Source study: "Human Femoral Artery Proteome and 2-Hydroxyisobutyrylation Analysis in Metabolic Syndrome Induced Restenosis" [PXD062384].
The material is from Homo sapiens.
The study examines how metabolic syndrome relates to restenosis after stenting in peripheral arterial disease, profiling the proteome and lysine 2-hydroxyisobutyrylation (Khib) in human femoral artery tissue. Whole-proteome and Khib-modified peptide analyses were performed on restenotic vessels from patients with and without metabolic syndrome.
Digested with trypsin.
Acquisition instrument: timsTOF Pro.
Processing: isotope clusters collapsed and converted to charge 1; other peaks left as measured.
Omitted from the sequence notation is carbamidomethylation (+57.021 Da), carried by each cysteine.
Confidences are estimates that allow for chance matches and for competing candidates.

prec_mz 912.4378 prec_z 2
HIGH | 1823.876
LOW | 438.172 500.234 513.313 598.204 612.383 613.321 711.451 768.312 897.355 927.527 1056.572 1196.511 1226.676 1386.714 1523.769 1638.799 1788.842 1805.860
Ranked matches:
* GQDHCGIESEVVAGIPR [secure]
Elemental formula: C75H122N24O27S
Theoretical neutral mass: 1822.8632 Da
Explained intensity: 90%
Cleavages seen: 9 of 16
From protein: Cathepsin B (CTSB, P07858)
Location: 315-331
Protein's organism: Homo sapiens
Assigned peaks: 438.172: b4+ | 513.313: y5+ | 598.204: b5+ | 612.383: y6+ | 711.451: y7+ | 768.312: b7+ | 897.355: b8+ | 927.527: y9+ | 1056.572: y10+ | 1226.676: y12+ | 1386.714: y13+ | 1523.769: y14+ | 1638.799: y15+ | 1823.876: precursor+